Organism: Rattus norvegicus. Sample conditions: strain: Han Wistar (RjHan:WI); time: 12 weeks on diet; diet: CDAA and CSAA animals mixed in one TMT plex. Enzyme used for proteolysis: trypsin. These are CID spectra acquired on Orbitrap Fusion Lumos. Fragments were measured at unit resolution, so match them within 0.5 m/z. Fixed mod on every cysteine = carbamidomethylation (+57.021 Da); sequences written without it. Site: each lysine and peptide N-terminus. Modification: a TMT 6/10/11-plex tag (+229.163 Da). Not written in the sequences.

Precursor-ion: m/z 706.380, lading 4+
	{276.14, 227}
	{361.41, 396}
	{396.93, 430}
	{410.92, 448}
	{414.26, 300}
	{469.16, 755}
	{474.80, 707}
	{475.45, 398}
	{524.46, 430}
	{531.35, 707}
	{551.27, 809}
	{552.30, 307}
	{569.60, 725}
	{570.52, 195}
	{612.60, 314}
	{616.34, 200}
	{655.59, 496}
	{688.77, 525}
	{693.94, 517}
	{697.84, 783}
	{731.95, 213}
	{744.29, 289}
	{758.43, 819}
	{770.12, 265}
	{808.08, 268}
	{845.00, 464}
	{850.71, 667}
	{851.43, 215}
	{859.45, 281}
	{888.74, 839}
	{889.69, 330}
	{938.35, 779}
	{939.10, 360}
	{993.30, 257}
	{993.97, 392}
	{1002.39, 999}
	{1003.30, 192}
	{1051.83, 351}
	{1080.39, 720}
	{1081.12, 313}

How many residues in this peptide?
It has 21 residues.

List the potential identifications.
LAHLGVQVKGEDEEDNNLEVR (99%)

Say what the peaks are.
y6 = 744.29; y7 = 859.45; y13^2 = 888.74; y14^2 = 938.35; y15^2 = 1002.39; y16^2 = 1051.83; y17^2 = 1080.39; y18^3 = 758.43; b2 = 414.26; b3 = 551.27; b3^2 = 276.14; b5^2 = 361.41; b6^2 = 410.92; b7^2 = 474.80; b8^2 = 524.46; b12^3 = 569.60; b13^3 = 612.60; b14^3 = 655.59; b17^3 = 770.12; b19^3 = 850.71; b10^2 or b16^3 = 731.95; y15-H2O^2 or y15-NH3^2 = 993.30; b3 iso1 = 552.30